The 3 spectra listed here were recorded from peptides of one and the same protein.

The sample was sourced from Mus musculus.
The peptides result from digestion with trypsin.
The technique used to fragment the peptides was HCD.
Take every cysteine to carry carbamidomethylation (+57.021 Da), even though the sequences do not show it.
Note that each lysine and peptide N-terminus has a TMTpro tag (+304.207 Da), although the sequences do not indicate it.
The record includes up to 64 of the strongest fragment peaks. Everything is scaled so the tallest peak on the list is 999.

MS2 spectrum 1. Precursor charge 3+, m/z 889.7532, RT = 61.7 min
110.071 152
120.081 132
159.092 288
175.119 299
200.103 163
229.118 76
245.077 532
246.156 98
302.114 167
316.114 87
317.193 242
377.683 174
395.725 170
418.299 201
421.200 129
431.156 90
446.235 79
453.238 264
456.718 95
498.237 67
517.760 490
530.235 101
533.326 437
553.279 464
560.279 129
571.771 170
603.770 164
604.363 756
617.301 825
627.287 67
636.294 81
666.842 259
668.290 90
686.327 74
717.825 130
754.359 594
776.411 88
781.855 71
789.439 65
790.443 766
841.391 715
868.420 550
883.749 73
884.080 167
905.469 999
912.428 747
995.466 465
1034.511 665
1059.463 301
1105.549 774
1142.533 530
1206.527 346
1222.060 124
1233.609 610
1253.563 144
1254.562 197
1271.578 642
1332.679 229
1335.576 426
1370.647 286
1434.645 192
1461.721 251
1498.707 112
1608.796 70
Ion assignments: 175.12: y1 +R | 246.16: y2 +A | 317.19: y3 +A | 446.24: y4 +E | 560.28: y5 +N | 617.30: y6 +G | 754.36: y7 +H | 377.68: y7^2+ | 841.39: y8 +S | 421.20: y8^2+ | 912.43: y9 +A | 456.72: y9^2+ | 1059.46: y10 +M[+15.9949] | 530.24: y10^2+ | 1206.53: y11 +F | 603.77: y11^2+ | 1335.58: y12 +E | 668.29: y12^2+ | 1434.65: y13 +V | 717.83: y13^2+ | 781.86: y14^2+ +Q | 418.30: b1 +L | 533.33: b2 +D | 604.36: b3 +A | 790.44: b4 +W | 905.47: b5 +D | 1034.51: b6 +E | 1105.55: b7 +A | 1233.61: b8 +Q | 1332.68: b9 +V | 1461.72: b10 +E | 1608.80: b11 +F | 995.47: y10-64 | 498.24: y10-64^2+ | 1142.53: y11-64 | 571.77: y11-64^2+ | 1271.58: y12-64 | 636.29: y12-64^2+ | 1370.65: y13-64 | 1498.71: y14-64 | 868.42: precursor-64^3+ | 883.75: precursor-18^3+ | 884.08: precursor-17^3+ | 200.10: int(AQ) | 229.12: int(VE) | 245.08: int(DE) | 302.11: int(WD) | 316.11: int(DEA) | 431.16: int(WDE) | 110.07: Imm-H | 120.08: Imm-F | 159.09: Imm-W
Candidate sequences:
#1 LDAWDEAQVEFM[+15.9949]ASHGNEAAR (secure)

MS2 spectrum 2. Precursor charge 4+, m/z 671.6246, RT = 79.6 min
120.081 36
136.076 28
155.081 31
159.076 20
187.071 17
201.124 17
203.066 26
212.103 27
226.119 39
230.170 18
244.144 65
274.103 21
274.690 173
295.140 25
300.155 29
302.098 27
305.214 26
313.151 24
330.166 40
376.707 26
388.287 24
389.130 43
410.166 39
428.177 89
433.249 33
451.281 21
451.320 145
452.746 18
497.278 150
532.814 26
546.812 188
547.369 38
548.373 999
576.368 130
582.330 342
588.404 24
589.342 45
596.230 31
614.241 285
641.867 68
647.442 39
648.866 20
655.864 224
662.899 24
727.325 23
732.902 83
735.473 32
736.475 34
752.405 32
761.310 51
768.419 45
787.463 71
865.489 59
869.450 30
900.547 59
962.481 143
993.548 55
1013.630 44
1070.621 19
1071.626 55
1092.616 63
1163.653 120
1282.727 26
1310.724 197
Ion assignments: 451.32: y1 +K | 548.37: y2 +P | 274.69: y2^2+ | 647.44: y3 +V | 589.34: b2 +FH | 752.41: b3 +Y | 376.71: b3^2+ | 865.49: b4 +L | 433.25: b4^2+ | 993.55: b5 +Q | 497.28: b5^2+ | 1092.62: b6 +V | 546.81: b6^2+ | 1163.65: b7 +A | 582.33: b7^2+ | 1310.72: b8 +F | 655.86: b8^2+ | 732.90: b10^2+ +PG | 768.42: b11^2+ +A | 869.45: b13^2+ +SD | 962.48: b15^2+ +AD | 1282.73: a8 | 155.08: int(PG) | 159.08: int(AS) | 187.07: int(DA) | 203.07: int(SD) | 226.12: int(PGA) | 274.10: int(ASD) | 300.16: int(ADL) | 302.10: int(DAD) | 313.15: int(PGAS) | 389.13: int(SDAD) | 428.18: int(PGASD) | 120.08: Imm-F | 136.08: Imm-Y | 305.21: cleaved tag
Candidate sequences:
#1 FHYLQVAFPGASDADLVPK (secure)

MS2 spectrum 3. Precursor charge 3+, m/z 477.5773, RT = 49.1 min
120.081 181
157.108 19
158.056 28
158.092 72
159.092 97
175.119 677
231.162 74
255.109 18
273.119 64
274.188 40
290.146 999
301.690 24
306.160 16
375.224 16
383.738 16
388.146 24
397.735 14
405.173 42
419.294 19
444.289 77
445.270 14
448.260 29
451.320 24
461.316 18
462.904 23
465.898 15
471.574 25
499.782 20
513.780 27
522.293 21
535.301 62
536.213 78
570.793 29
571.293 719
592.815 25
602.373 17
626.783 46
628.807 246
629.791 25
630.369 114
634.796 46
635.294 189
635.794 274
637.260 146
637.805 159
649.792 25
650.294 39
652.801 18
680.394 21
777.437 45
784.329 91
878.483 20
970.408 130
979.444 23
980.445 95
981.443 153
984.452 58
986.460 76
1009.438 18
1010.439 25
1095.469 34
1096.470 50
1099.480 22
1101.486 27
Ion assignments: 175.12: y1 +R | 290.15: y2 +D | 405.17: y3 +D | 536.21: y4 +M | 637.26: y5 +T | 784.33: y6 +F | 970.41: y7 +W | 461.32: b1 +R | 231.16: b1^2+ | 397.74: b3^2+ +WF | 448.26: b4^2+ +T | 513.78: b5^2+ +M | 571.29: b6^2+ +D | 628.81: b7^2+ +D | 157.11: y1-18 | 158.09: y1-17 | 273.12: y2-17 | 388.15: y3-17 | 630.37: b2-17 | 777.44: b3-17 | 878.48: b4-17 | 471.57: precursor-18^3+ | 120.08: Imm-F | 159.09: Imm-W
Candidate sequences:
#1 RWFTMDDR (secure)

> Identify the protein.
ArfGAP with dual PH domains 1 (Adap1, E9PY16).

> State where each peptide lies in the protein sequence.
LDAWDEAQVEFMASHGNEAAR (62-82), FHYLQVAFPGASDADLVPK (230-248), RWFTMDDR (273-280).

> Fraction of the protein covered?
That is 48 of 374 residues, so 13%.